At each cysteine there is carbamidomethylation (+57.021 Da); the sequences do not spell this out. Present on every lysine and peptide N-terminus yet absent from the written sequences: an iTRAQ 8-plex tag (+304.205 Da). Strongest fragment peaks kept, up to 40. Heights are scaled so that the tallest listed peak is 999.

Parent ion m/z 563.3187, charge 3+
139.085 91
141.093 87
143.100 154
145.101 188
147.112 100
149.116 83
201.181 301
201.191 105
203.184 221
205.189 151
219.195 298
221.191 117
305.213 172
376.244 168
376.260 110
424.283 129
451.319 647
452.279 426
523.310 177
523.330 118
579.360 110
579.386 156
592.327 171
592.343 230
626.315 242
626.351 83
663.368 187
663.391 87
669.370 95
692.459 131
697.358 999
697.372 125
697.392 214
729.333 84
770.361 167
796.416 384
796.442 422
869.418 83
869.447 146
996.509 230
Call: AFNDPFIQK (low)
Peaks accounted for: intact tag = 305.21; b1 = 376.24; y1 = 451.32; b2 = 523.31; y2 = 579.39; y3 = 692.46; b6 = 996.51

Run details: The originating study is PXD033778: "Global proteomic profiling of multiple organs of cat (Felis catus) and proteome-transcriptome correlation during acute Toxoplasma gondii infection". The sample was taken from Felis catus. Sample details: time: 7 days post-infection. Proteins were proteolysed with trypsin. Data acquired on TripleTOF 5600.